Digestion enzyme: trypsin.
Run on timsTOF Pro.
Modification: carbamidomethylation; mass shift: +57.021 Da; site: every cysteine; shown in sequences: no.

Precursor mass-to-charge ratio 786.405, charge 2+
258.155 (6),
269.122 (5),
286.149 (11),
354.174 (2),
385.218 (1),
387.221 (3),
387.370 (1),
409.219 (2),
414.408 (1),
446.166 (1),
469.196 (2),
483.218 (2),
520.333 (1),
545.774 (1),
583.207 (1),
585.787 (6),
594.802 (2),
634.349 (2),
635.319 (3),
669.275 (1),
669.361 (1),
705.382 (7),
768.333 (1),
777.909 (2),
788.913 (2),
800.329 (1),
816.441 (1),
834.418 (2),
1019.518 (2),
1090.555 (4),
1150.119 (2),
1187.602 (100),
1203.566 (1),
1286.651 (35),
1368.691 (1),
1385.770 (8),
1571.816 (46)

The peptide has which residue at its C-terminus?
K, that is, lysine.

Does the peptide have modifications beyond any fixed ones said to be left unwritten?
No, there is none to report.

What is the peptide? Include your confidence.
WVVPANAEADFKPK
Match confidence: 99%
Close rivals: none found

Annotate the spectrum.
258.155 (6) a(2),
269.122 (5) unknown,
286.149 (11) b(2),
354.174 (2) internal-PANA,
385.218 (1) b(3),
387.221 (3) unknown,
387.370 (1) unknown,
409.219 (2) unknown,
414.408 (1) unknown,
446.166 (1) unknown,
469.196 (2) unknown,
483.218 (2) internal-PANAE,
520.333 (1) unknown,
545.774 (1) y(10)++,
583.207 (1) unknown,
585.787 (6) y(11)-NH3++,
594.802 (2) unknown,
634.349 (2) y(5),
635.319 (3) y(12)-NH3++,
669.275 (1) unknown,
669.361 (1) unknown,
705.382 (7) y(6),
768.333 (1) unknown,
777.909 (2) parent-NH3++,
788.913 (2) unknown,
800.329 (1) unknown,
816.441 (1) y(7)-H2O,
834.418 (2) y(7),
1019.518 (2) y(9),
1090.555 (4) y(10),
1150.119 (2) unknown,
1187.602 (100) y(11),
1203.566 (1) unknown,
1286.651 (35) y(12),
1368.691 (1) y(13)-NH3,
1385.770 (8) y(13),
1571.816 (46) unknown

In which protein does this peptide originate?
Dipeptidyl-peptidase V (PDIGIT_LOCUS10922, A0A9W4XXH6), residues 372 to 385.

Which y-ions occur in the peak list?
y5, y6, y7, y9, y10, y11, y12 and y13.

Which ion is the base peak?
What appears at m/z 1187.602 is y(11), namely the last 11 residues (PANAEADFKPK), charge 1+.

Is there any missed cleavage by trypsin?
The peptide contains none.